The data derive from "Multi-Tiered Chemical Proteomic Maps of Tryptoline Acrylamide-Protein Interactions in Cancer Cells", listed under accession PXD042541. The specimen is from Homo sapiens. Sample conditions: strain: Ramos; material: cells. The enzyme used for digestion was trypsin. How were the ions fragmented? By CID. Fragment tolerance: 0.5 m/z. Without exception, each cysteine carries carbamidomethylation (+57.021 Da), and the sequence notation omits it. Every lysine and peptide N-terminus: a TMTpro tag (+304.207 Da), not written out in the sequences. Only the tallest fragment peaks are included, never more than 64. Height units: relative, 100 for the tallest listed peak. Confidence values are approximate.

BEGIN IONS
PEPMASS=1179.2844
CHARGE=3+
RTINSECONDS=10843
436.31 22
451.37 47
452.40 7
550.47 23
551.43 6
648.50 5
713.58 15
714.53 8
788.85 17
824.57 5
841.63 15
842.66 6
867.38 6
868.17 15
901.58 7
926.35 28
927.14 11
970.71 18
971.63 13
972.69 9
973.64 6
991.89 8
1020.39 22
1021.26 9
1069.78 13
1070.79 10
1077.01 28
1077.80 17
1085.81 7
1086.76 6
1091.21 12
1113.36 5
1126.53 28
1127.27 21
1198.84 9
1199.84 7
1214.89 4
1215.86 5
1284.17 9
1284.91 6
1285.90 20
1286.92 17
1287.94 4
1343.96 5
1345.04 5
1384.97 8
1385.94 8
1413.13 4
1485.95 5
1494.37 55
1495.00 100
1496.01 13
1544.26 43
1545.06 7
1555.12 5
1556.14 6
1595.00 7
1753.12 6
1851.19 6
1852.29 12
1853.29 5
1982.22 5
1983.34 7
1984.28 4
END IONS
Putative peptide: MPDGPVALEESYSAVMGIVSEVEQYVK - secure
Elemental formula: C145[13C]14H253N31[15N]4O50S2 | Precursor error: +5.4 ppm | Explained intensity: 50% | Bond coverage: 18 of 26 | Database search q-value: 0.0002 | From protein: Cytoplasmic dynein 1 heavy chain 1 (DYNC1H1, Q14204) | Position in protein: 1026-1052 | Taxon: Homo sapiens | Observed mass: 3534.831 Da | Stretches of unproven order: P2-D3, G4-V6, A7-L8, S11-V15
Peak identities: [(451.37, "y1"), (1077.01, "b18++"), (926.35, "b15++"), (1126.53, "b19++"), (550.47, "y2"), (1020.39, "b17++"), (436.31, "b1"), (1285.90, "y8"), (970.71, "y5"), (1286.92, "y8 M+1"), (713.58, "y3"), (841.63, "y4"), (971.63, "y5 M+1"), (1069.78, "y6"), (1070.79, "y6 M+1"), (1198.84, "y7"), (714.53, "y3 M+1"), (1385.94, "y9 M+1"), (1384.97, "y9"), (452.40, "y1 M+1"), (901.58, "b6"), (1199.84, "y7 M+1"), (1085.81, "b8"), (1983.34, "b16 M+1"), (842.66, "y4 M+1"), (551.43, "y2 M+1"), (1851.19, "b15"), (648.50, "b3"), (824.57, "y4-NH3"), (1555.12, "y11"), (1982.22, "b16"), (1343.96, "b10"), (1345.04, "b10 M+1"), (1214.89, "b9")]